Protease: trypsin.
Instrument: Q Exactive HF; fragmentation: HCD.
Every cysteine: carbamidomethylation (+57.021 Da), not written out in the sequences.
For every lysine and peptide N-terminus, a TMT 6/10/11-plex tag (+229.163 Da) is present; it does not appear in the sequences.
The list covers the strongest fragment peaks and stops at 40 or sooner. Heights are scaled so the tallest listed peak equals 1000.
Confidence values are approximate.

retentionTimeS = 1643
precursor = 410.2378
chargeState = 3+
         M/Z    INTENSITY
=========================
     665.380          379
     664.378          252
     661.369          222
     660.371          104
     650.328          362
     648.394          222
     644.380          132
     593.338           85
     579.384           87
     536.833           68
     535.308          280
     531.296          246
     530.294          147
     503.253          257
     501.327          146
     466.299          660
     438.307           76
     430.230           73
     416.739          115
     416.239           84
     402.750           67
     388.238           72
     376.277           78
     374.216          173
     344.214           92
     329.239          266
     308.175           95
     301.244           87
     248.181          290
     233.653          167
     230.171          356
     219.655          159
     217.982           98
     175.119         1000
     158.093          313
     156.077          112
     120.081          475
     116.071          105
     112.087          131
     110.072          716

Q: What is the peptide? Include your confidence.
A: VHLFEAQR (0.99)

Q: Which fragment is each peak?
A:
immonium H 110.072
immonium R-17 112.087
immonium F 120.081
y_1-17 158.093
y_1 175.119
intact tag 230.171
b_2^2+ 233.653
a_1 301.244
b_1 329.239
y_3 374.216
a_2 438.307
b_2 466.299
y_4 503.253
b_3 579.384
y_5 650.328

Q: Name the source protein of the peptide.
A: RING-type E3 ubiquitin transferase (Rc3h2, A6JET0), residues 876 to 883.

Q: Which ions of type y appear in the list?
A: y1, y3, y4 and y5.

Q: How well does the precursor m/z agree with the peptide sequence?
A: Error in ppm: -0.9 (calculated m/z 410.2382).

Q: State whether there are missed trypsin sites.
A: The peptide contains none.